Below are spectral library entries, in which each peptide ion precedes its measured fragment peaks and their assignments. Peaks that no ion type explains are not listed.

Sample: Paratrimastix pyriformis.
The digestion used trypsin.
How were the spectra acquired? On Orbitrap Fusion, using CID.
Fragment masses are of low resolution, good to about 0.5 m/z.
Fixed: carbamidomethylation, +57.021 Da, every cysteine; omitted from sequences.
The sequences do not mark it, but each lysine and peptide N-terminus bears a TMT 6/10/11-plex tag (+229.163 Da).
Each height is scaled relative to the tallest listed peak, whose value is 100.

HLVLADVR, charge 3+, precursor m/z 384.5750
240.76 : 6 <b2++>, 274.34 : 69 <y2>, 287.30 : 8 <y5++>, 290.35 : 34 <b3++>, 336.87 : 2 <y6++>
346.86 : 29 <b4++>, 367.32 : 11 <b1>, 368.42 : 2 <b1 isotope>, 389.25 : 2 <y3>, 439.87 : 100 <b6++>
460.26 : 20 <y4>, 461.31 : 2 <y4 isotope>, 480.30 : 26 <b2>, 481.42 : 2 <b2 isotope>, 573.31 : 43 <y5>
574.38 : 5 <y5 isotope>, 579.33 : 21 <b3>, 580.31 : 3 <b3 isotope>, 672.37 : 2 <y6>
P(correct): 99%

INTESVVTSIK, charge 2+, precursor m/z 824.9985
315.31 : 13 <a1>, 343.28 : 37 <b1>, 376.38 : 100 <y1>, 377.31 : 17 <y1 isotope>, 457.35 : 35 <b2>
458.37 : 14 <b2 isotope>, 489.29 : 42 <y2>, 558.40 : 25 <b3>, 576.42 : 60 <y3>, 577.37 : 26 <y3 isotope>
677.39 : 81 <y4>, 687.34 : 68 <b4>, 774.44 : 52 <b5>, 775.39 : 17 <b5 isotope>, 776.44 : 78 <y5>
855.33 : 20 <b6-H2O>, 856.35 : 21 <b6-NH3>, 873.34 : 36 <b6>, 875.61 : 29 <y6>, 962.74 : 57 <y7>
972.47 : 57 <b7>, 1073.61 : 23 <b8>, 1074.63 : 55 <y8-NH3>, 1091.67 : 20 <y8>, 1143.77 : 20 <b9-NH3>
1192.91 : 19 <y9>, 1255.77 : 17 <b10-H2O>, 1256.73 : 59 <b10-NH3>, 1306.88 : 53 <y10>
P(correct): 99%

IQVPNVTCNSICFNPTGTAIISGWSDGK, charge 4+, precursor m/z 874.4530
376.30 : 26 <y1>, 433.31 : 61 <y2>, 548.27 : 88 <y3>, 570.28 : 47 <b3>, 635.34 : 100 <y4>
636.28 : 26 <y4 isotope>, 810.06 : 60 <y14++>, 821.25 : 35 <y5>, 822.09 : 20 <y5 isotope>, 880.68 : 25 <b6>
939.05 : 31 <b14++>, 940.67 : 44 <y16++>, 965.42 : 47 <y7>, 1020.60 : 94 <y17++>, 1057.62 : 19 <b17-H2O++>
1077.19 : 26 <y18++>, 1078.73 : 32 <y8>, 1120.67 : 32 <y19++>, 1177.79 : 21 <y20++>, 1209.03 : 29 <b20++>
P(correct): 99%

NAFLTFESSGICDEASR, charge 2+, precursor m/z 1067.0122
316.42 : 12 <a1>, 344.32 : 36 <b1>, 387.30 : 19 <a2>, 415.38 : 49 <b2>, 416.25 : 15 <b2 isotope>
462.22 : 85 <y4>, 463.27 : 20 <y4 isotope>, 534.34 : 15 <a3>, 562.26 : 100 <b3>, 563.37 : 40 <b3 isotope>
675.41 : 73 <b4>, 676.42 : 29 <b4 isotope>, 737.31 : 24 <y6>, 758.46 : 22 <b5-H2O>, 776.42 : 59 <b5>
777.35 : 25 <b5 isotope>, 905.35 : 19 <b6-H2O>, 906.51 : 21 <b6-NH3>, 907.35 : 32 <y8>, 908.46 : 23 <y8 isotope>
923.40 : 15 <b6>, 994.29 : 17 <y9>, 1052.66 : 67 <b7>, 1081.48 : 49 <y10>, 1139.73 : 16 <b8>
1140.64 : 13 <b8 isotope>, 1208.71 : 15 <b9-H2O>, 1210.59 : 41 <y11>, 1211.59 : 34 <y11 isotope>, 1266.65 : 15 <b10-NH3>
1283.79 : 13 <b10>, 1357.69 : 57 <y12>, 1396.89 : 20 <b11>, 1458.64 : 73 <y13>, 1571.70 : 33 <y14>
1671.83 : 46 <b13>, 1672.84 : 55 <b13 isotope>, 1718.92 : 16 <y15>
P(correct): 99%

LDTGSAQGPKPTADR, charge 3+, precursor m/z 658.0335
458.34 : 28 <b2>, 507.30 : 7 <y7++>, 535.81 : 13 <y8++>, 559.22 : 15 <y5 or b3>, 599.80 : 4 <y9++>
616.34 : 4 <b4>, 635.51 : 5 <y10++>, 652.03 : 29 <precursor-H2O+++>, 703.38 : 6 <b5>, 707.49 : 42 <y12++ or b10++>
748.92 : 6 <y13-H2O++>, 757.81 : 45 <y13++>, 774.56 : 3 <b6>, 815.47 : 14 <y14++>, 842.06 : 3 <b13++>
890.64 : 10 <b14-H2O++>, 899.55 : 100 <b14++>, 959.49 : 6 <b8>, 1013.61 : 4 <y7>, 1070.50 : 4 <y8>
P(correct): 99%